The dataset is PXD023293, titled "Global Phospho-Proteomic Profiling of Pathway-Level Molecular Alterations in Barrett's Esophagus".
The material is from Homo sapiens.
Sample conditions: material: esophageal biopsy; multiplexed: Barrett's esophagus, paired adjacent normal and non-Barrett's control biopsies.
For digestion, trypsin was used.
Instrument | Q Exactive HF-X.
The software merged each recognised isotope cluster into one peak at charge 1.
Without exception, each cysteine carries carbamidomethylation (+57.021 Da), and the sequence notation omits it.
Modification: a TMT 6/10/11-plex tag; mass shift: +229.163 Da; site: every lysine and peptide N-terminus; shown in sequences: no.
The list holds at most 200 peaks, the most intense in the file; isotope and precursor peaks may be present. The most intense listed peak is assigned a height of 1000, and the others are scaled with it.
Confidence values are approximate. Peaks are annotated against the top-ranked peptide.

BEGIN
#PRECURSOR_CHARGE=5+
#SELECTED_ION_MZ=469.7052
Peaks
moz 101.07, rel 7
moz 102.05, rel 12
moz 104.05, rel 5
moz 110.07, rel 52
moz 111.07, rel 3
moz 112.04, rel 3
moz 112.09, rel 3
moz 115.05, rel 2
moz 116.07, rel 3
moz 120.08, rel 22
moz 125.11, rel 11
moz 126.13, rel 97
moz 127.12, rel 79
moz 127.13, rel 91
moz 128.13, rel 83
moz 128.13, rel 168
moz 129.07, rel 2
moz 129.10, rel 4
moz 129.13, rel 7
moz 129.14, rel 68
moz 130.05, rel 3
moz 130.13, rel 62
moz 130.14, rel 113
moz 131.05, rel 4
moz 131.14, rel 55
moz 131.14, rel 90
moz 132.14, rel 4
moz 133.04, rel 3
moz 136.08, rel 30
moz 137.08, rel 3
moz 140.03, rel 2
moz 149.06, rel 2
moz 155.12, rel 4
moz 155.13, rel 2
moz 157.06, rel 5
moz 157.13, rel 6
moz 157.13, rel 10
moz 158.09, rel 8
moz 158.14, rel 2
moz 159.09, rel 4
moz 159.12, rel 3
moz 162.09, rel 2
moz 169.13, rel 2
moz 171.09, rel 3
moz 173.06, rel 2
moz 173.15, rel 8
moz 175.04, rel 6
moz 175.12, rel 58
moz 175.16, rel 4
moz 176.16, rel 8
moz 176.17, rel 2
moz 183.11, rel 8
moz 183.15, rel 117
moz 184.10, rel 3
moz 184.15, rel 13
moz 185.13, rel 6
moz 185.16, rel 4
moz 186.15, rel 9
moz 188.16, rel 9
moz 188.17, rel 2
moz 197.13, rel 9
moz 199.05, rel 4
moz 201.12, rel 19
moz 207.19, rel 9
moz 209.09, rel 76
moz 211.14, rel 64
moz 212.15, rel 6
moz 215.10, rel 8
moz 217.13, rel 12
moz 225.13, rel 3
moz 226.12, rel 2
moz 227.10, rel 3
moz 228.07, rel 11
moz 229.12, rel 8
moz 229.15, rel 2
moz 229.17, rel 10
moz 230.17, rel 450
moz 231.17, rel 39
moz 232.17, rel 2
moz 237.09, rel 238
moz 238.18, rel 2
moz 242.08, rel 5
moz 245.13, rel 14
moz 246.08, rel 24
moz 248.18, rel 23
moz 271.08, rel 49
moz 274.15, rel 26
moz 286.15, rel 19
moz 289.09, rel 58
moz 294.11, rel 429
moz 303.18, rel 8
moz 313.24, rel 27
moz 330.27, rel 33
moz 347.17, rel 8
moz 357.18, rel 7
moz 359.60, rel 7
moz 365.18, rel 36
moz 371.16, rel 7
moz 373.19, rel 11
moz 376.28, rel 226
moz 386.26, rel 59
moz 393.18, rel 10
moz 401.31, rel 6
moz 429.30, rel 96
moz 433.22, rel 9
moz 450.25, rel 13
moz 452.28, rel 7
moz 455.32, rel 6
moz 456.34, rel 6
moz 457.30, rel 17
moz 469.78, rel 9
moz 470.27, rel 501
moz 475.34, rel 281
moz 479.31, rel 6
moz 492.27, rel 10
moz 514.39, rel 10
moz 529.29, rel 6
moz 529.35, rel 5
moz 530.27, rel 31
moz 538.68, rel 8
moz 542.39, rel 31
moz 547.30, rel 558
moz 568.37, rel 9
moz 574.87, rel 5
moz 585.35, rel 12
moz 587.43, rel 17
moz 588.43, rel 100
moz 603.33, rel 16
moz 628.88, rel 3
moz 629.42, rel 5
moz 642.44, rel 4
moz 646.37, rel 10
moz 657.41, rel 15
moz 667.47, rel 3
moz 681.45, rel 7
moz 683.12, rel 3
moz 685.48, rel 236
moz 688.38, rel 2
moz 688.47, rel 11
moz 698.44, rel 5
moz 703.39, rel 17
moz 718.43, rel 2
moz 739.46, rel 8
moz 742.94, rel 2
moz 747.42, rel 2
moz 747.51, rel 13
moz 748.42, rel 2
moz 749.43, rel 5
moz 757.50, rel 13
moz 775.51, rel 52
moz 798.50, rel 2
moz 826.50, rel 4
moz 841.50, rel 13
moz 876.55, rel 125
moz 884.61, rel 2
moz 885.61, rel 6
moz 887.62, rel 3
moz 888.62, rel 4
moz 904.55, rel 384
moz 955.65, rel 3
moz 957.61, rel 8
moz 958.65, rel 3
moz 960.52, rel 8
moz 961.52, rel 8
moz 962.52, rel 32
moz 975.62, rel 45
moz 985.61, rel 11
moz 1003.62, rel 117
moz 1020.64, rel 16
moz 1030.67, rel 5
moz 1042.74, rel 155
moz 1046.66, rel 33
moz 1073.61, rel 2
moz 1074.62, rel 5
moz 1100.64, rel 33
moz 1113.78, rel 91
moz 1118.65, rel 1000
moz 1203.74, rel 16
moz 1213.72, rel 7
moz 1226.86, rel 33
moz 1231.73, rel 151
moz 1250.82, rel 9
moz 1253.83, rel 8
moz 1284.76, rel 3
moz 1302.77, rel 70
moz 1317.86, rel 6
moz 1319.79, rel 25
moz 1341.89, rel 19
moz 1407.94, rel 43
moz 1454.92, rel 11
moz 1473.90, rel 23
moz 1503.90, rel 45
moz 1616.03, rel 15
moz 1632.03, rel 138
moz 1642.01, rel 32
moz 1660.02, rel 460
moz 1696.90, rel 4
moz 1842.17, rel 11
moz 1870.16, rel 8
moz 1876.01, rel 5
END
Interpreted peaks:
102.05 E immonium
126.13 reporter ion
127.12 reporter ion
127.13 reporter ion
128.13 reporter ion
128.13 reporter ion
129.13 reporter ion
129.14 reporter ion
130.13 reporter ion
130.14 reporter ion
131.14 reporter ion
131.14 reporter ion
132.14 reporter ion isotope
157.13 int. LA-CO
158.14 int. LA-CO isotope
183.15 int. PL-CO
184.15 int. PL-CO isotope
185.13 int. LA
201.12 int. EV-CO
211.14 int. PL
212.15 int. PL isotope
215.10 int. VD
229.12 int. EV
230.17 tag ion
231.17 tag ion isotope
232.17 tag ion 2nd isotope
238.18 y2++
376.28 y1
401.31 int. AK-CO
429.30 int. AK
455.32 int. KP
475.34 y2
542.39 int. LAK
587.43 b1
588.43 y3
657.41 int. DLAK
667.47 y4-H2O
685.48 y4
688.47 b2
747.51 a3
757.50 b3-H2O
775.51 b3
876.55 a4
904.55 b4
975.62 a5
985.61 b5-H2O
1003.62 b5
1042.74 y5
1100.64 b6-H2O
1113.78 y6
1118.65 b6
1203.74 a7
1213.72 b7-H2O
1226.86 y7
1231.73 b7
1284.76 b8-H2O
1302.77 b8
1341.89 y8
1632.03 a9
1642.01 b9-H2O
1660.02 b9
1842.17 a11
1870.16 b11
Possible peptides: {"KTSEVDLAKPLVK": "secure"}
Error: -0.7 ppm; Intensity explained: 64%; Bond coverage: 12 of 12; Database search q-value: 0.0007; From protein: Programmed cell death 6-interacting protein (PDCD6IP, Q8WUM4); Location: 11-23; Taxon: Homo sapiens; Precursor neutral mass: 2343.490 Da; Order not fixed by the main ion series: none